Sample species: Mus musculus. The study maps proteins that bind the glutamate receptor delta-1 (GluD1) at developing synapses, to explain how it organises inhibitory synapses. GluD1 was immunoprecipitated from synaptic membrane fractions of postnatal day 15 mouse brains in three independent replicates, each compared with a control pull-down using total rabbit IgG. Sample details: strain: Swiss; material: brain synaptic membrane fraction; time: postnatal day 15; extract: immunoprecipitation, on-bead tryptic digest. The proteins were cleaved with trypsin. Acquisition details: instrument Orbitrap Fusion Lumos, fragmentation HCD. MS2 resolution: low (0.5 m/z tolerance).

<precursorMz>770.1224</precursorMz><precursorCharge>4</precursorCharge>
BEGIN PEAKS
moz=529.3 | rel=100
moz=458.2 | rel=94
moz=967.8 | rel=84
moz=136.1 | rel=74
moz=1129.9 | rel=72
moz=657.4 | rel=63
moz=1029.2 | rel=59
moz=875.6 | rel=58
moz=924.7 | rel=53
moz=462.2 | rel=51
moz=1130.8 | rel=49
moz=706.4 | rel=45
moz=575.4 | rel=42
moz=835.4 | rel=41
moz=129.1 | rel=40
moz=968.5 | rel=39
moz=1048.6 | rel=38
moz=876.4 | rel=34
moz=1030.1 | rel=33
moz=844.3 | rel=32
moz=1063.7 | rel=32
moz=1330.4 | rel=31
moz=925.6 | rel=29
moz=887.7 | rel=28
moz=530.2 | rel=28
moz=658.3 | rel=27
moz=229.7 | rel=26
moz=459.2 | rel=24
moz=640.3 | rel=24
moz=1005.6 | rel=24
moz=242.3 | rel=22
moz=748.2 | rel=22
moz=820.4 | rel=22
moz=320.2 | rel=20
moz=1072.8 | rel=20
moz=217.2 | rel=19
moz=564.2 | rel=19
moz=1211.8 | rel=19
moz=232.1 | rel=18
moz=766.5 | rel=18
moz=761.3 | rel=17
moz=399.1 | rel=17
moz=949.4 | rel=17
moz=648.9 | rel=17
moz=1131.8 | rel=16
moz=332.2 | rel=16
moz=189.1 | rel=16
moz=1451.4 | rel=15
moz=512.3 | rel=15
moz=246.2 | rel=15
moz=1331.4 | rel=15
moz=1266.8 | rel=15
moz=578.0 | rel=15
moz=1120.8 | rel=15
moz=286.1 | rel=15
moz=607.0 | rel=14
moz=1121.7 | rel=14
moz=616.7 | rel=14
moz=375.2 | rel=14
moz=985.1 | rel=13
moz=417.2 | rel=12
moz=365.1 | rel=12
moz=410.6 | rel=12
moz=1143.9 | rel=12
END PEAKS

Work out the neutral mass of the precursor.
3076.460 Da, calculated as (m/z − 1.00728) × 4.

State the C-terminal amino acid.
Arginine (R).

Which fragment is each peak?
y2+ (232.1), y4+ (458.2), y4++ (229.7), y5+ (529.3), y6+ (657.4), y7+ (820.4), b2+ (217.2), b4+ (417.2), b5+ (564.2), b15++ (875.6), b17+++ (648.9), b18++ (1029.2), b19++ (1072.8), b20++ (1129.9), y5-NH3+ (512.3), y6-NH3+ (640.3), b3-H2O+ (286.1), b4-H2O+ (399.1), b19-H2O++ (1063.7), a2+ (189.1), Imm-Y (136.1), y4+ M+1 (459.2), y5+ M+1 (530.2), y6+ M+1 (658.3)

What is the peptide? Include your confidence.
1. DTSLFPFEKEGPHYTPPISNYQAPEGR, probability 99%

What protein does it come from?
Large ribosomal subunit protein mL40 (Mrpl40, Q9Z2Q5), residues 165 to 191.

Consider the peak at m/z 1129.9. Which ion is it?
The peak at m/z 1129.9 comes from b20++, that is, the first 20 residues (DTSLFPFEKEGPHYTPPISN), charge 2+.

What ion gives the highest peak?
The peak at m/z 529.3 is y5+: the last 5 residues (APEGR), charge 1+.

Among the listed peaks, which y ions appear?
y2, y4, y5, y6 and y7.